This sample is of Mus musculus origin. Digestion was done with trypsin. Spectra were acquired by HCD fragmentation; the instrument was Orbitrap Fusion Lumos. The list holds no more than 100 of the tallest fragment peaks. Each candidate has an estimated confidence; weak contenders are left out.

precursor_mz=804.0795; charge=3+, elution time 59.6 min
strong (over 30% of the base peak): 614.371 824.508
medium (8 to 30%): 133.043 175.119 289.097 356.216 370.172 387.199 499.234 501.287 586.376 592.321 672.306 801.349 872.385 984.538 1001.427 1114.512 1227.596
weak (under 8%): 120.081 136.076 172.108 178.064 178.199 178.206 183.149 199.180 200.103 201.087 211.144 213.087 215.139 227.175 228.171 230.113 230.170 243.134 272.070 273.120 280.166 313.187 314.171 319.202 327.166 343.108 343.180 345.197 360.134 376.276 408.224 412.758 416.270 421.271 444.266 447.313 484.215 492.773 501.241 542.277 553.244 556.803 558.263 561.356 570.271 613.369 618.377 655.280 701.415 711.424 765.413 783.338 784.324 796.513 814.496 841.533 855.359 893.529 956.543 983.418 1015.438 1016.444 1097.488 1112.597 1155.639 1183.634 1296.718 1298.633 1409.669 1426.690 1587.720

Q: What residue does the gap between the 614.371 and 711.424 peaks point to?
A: Taking the difference yields 97.053, in agreement with proline (P), residue mass 97.053.

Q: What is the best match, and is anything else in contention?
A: [TMT6plex]-DVGLPLC[Carbamidomethyl]QALLEAENGNPDR
Conf.: 99%

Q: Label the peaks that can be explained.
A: 614.371 [b4], 824.508 [b6], 1114.512 [y10], 1001.427 [y9], 872.385 [y8], 501.287 [b3], 586.376 [a4], 175.119 [y1], 289.097 [int C[Carbamidomethyl]Q], 1227.596 [y11], 672.306 [y6], 387.199 [y3], 801.349 [y7], 356.216 [int LLE], 984.538 [b7], 499.234 [int PLC[Carbamidomethyl]Q], 370.172 [y3-NH3], 133.043 [immonium C(cam)], 1183.634 [b9], 796.513 [a6], 1298.633 [y12], 558.263 [y5], 711.424 [b5], 1112.597 [b8], 983.418 [y9-H2O], 360.134 [int C[Carbamidomethyl]QA], 570.271 [int PLC[Carbamidomethyl]QA], 183.149 [int LP-CO], 444.266 [b2], 345.197 [b1], 211.144 [int LP], 230.170 [whole tag], 484.215 [y4-NH3], 1296.718 [b10], 501.241 [y4], 956.543 [a7], 243.134 [int LE], 855.359 [y8-NH3], 199.180 [int LL-CO], 1097.488 [y10-NH3], 655.280 [y6-NH3], 1426.690 [y13], 213.087 [int PD], 172.108 [int QA-CO], 200.103 [int QA], 783.338 [y7-H2O], 784.324 [y7-NH3], 416.270 [a2], 227.175 [int LL], 314.171 [int LEA], 1409.669 [y13-NH3], 215.139 [int LE-CO], 313.187 [int QAL], 273.120 [y2-NH3], 201.087 [int EA], 1155.639 [a9]

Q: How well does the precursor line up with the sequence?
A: The theoretical value, m/z 804.0793, yields a relative error of +0.2 ppm.

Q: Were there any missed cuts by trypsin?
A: Count: 0.

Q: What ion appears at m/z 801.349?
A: m/z 801.349 is y7: the last 7 residues (ENGNPDR), charge 1+.